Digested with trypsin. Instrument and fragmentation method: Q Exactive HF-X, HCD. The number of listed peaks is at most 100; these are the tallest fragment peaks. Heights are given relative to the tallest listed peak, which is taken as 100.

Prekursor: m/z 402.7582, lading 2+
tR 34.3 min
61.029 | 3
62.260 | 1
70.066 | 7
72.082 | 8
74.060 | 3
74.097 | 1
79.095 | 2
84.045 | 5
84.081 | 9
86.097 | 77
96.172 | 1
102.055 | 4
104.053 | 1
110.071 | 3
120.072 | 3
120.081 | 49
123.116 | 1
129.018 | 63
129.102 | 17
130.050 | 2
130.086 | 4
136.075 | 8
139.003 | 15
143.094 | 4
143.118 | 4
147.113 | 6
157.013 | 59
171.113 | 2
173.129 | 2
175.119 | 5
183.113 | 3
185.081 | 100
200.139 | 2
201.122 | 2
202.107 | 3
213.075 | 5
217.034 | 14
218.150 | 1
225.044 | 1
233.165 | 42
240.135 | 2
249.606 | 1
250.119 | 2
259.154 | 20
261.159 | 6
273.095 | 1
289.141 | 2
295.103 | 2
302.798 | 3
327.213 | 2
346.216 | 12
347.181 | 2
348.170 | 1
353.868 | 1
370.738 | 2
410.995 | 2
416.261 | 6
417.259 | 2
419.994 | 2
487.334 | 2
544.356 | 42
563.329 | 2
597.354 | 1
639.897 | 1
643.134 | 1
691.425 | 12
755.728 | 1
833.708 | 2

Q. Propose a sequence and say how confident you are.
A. LFGIRAK
ID confidence: 95%

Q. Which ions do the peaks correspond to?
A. y1 (147.113) | y2 (218.150) | y4 (487.334) | y5 (544.356) | y6 (691.425) | y6++ (346.216) | b2 (261.159) | y1-H2O (129.102) | y1-NH3 (130.086) | y2-H2O (200.139) | y2-NH3 (201.122) | a2 (233.165) | internal GIR (327.213) | imm. K-NH3 (84.081) | imm. L/I (86.097) | imm. F (120.081)

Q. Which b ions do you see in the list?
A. b2.